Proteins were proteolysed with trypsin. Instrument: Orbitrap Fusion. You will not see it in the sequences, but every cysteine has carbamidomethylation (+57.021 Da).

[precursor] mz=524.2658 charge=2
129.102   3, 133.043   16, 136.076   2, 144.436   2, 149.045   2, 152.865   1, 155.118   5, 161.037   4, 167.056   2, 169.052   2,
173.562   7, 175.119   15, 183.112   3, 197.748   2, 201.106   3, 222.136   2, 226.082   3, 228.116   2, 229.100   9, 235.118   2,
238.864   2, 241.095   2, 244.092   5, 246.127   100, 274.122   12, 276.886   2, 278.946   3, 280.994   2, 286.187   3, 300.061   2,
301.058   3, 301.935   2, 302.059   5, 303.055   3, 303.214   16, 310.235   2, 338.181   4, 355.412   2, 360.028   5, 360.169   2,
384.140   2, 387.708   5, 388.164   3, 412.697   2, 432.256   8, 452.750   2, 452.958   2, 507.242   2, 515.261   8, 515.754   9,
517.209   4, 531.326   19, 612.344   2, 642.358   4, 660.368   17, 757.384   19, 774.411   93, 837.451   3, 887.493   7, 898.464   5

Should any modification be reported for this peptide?
No, nothing to report.

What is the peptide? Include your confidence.
CINEVEKR
Assignment confidence: 99%

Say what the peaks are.
a1 133.043
y1 175.119
int. NE-H2O 226.082
int. NE 244.092
a2 246.127
b2 274.122
y2-NH3 286.187
y2 303.214
a3 360.169
y6^2+ 387.708
b3 388.164
y3 432.256
parent-H2O^2+ 515.261
parent-NH3^2+ 515.754
b4 517.209
y4 531.326
y5-H2O 642.358
y5 660.368
y6-NH3 757.384
y6 774.411
y7 887.493

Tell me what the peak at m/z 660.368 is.
m/z 660.368 is identified as y5, representing the last 5 residues (EVEKR), charge 1+.

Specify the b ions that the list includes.
b2, b3 and b4.

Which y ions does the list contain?
y1, y2, y3, y4, y5, y6 and y7.

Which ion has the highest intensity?
m/z 246.127 is assigned as a2, that is, the first 2 residues (CI), charge 1+, minus CO.